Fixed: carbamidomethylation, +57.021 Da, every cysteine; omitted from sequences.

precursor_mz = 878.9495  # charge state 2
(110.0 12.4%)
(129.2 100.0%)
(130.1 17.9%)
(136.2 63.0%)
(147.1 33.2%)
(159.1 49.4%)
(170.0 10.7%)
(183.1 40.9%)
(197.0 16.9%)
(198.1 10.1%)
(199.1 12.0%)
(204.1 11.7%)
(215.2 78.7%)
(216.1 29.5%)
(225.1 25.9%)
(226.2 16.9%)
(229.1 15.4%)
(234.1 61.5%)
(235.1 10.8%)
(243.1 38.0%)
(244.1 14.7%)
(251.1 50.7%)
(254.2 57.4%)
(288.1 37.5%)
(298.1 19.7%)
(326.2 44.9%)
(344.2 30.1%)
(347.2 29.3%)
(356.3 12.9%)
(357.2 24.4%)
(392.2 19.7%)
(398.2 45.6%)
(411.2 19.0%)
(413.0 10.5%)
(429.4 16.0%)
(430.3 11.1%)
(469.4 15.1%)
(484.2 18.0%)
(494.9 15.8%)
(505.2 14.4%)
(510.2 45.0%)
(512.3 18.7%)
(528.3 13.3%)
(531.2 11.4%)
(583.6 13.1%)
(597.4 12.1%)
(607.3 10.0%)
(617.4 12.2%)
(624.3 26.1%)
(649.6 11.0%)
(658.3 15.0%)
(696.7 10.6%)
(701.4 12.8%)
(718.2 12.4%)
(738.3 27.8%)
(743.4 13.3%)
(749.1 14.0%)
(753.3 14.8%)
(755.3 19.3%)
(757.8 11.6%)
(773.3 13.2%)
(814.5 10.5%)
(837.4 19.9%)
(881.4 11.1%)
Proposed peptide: EITWKDFVNNYLSK
Match probability: 0.99
Mods: none; Monoisotopic mass: 1755.8832 Da; Precursor error: +0.7 ppm; Backbone bonds with an ion: 12 of 13; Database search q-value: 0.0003; Precursor neutral mass: 1755.884 Da; Order not fixed by the main ion series: W4-K5
Peak labels:
147.1	y1
234.1	y2
347.2	y3
510.2	y4
624.3	y5
738.3	y6
837.4	y7
757.8	y12^2
814.5	y13^2
243.1	b2
344.2	b3
658.3	b5
773.3	b6
129.2	y1-H2O
607.3	y5-NH3
225.1	b2-H2O
326.2	b3-H2O
512.3	b4-H2O
755.3	b6-H2O
215.2	a2
136.2	immonium Y
159.1	immonium W

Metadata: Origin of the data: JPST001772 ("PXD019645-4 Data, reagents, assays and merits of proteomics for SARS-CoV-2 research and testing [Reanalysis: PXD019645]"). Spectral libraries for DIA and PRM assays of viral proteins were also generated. Proteins were digested with trypsin. These spectra were measured on Orbitrap Fusion Lumos. Fragments were measured at unit resolution, so match them within 0.5 m/z.